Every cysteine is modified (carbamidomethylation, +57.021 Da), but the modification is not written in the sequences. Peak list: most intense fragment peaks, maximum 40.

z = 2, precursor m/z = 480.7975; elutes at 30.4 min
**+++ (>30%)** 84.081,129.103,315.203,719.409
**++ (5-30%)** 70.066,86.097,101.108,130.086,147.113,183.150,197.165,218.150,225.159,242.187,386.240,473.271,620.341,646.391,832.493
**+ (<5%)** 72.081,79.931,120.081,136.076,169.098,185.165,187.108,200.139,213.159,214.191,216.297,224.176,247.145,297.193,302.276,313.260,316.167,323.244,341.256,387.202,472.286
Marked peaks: 147.113 y1 | 218.150 y2 | 315.203 y3 | 386.240 y4 | 473.271 y5 | 620.341 y6 | 719.409 y7 | 832.493 y8 | 242.187 b2 | 341.256 b3 | 646.391 b6 | 129.103 y1-18 | 130.086 y1-17 | 200.139 y2-18 | 297.193 y3-18 | 224.176 b2-18 | 225.159 b2-17 | 323.244 b3-18 | 101.108 a1 | 214.191 a2 | 313.260 a3 | 472.286 precursor-17^2 | 169.098 internal-AP | 185.165 internal-IV-28 | 213.159 internal-IV | 247.145 internal-VF | 70.066 imm P | 72.081 imm V | 84.081 imm K-17 | 86.097 imm L/I | 120.081 imm F
Peptide call: KIVFSAPAK (confident)
Elemental formula: C46H77N11O11
Calculated monoisotopic mass: 959.5804 Da
Intensity explained: 91%
Bonds covered: 8 of 8
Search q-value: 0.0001
Taxon: Ectocarpus siliculosus
Measured neutral mass: 959.580 Da
Residues whose order the peaks leave open: none

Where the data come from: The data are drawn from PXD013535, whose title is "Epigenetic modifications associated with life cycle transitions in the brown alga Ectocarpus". The biological material was derived from Ectocarpus siliculosus. Conditions of this sample: strain: Ec32; material: histones from isolated nuclei; extract: acid-extracted histones, SDS-PAGE gel band, protease digest. The proteins were cleaved with trypsin. Spectra were acquired by HCD fragmentation; the instrument was Q Exactive HF-X.